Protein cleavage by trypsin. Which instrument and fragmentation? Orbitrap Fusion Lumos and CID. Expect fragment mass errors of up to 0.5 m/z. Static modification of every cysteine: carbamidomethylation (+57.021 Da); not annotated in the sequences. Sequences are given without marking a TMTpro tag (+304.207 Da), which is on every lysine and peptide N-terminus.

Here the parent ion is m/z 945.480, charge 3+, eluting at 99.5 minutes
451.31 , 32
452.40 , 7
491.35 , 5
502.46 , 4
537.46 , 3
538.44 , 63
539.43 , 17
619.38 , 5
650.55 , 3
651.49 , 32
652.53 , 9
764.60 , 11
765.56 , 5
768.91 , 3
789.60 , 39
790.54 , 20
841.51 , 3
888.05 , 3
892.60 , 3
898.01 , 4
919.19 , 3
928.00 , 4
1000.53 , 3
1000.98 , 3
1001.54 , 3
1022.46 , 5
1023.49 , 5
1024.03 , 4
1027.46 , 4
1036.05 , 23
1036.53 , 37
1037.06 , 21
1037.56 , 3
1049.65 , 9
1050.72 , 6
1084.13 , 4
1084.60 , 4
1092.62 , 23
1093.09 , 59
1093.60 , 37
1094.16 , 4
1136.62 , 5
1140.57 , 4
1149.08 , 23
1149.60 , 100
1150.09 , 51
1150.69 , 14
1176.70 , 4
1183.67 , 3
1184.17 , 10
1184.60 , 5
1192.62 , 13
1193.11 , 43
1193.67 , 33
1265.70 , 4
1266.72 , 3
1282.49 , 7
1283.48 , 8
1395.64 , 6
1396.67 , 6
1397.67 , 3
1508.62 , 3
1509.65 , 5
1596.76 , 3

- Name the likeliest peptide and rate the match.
  WQGLPYSECSWEDGALISK - 99%

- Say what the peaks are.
  - 451.31: y1 +K
- 538.44: y2 +S
- 651.49: y3 +I
- 764.60: y4 +L
- 892.60: y6 +GA
- 1023.49: y15 2+
- 491.35: b1 +W
- 619.38: b2 +Q
- 789.60: b4 +GL
- 1049.65: b6 +PY
- 1265.70: b8 +SE
- 1000.53: b14 2+
- 1036.05: b15 2+ +A
- 1092.62: b16 2+ +L
- 1149.08: b17 2+ +I
- 1192.62: b18 2+ +S
- 1183.67: b18-H2O 2+
- 452.40: y1 isotope
- 539.43: y2 isotope
- 652.53: y3 isotope
- 765.56: y4 isotope
- 790.54: b4 isotope
- 1050.72: b6 isotope
- 1266.72: b8 isotope

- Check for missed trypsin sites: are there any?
  The peptide contains none.

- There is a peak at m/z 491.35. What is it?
  m/z 491.35: b1, the first residue (W), charge 1+.